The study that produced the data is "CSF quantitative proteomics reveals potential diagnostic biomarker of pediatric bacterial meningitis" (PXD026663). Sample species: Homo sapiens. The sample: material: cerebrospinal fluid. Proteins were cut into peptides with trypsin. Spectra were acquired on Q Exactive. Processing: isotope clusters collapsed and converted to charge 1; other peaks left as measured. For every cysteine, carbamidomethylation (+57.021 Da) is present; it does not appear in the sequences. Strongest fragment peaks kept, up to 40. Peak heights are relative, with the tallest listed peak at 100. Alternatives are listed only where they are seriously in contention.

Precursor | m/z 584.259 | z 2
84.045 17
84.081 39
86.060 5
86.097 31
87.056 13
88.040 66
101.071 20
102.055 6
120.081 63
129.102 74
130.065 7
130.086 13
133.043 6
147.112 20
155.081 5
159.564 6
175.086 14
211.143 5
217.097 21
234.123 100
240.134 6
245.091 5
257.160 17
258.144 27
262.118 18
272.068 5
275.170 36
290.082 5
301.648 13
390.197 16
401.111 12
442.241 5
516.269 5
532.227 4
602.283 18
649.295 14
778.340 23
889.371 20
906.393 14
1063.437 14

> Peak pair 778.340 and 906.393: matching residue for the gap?
Between the peaks lies a gap of 128.053, matching glutamine (Q), for which the residue mass is 128.059.

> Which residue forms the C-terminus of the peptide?
Lysine, symbol K.

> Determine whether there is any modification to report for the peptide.
No, nothing to report.

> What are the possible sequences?
NFQECVDQK
Posterior probability: 0.99
Other candidates: none close

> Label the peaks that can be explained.
y1 147.112
y2 275.170
y3 390.197
y5 649.295
y6 778.340
y7 906.393
b2 262.118
y1-H2O 129.102
y1-NH3 130.086
y2-H2O 257.160
y2-NH3 258.144
y7-NH3 889.371
b2-NH3 245.091
a1 87.056
a2 234.123
int(EC-H2O) 272.068
int(EC) 290.082
E-H2O immonium 84.045
K-NH3 immonium 84.081
D immonium 88.040
Q immonium 101.071
E immonium 102.055
F immonium 120.081
C(cam) immonium 133.043

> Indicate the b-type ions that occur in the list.
b2.

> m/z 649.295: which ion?
The ion at m/z 649.295 is y5, corresponding to the last 5 residues (CVDQK), charge 1+.

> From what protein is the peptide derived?
Repulsive guidance molecule A (RGMA, Q96B86), residues 222 to 230.

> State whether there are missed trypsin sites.
No.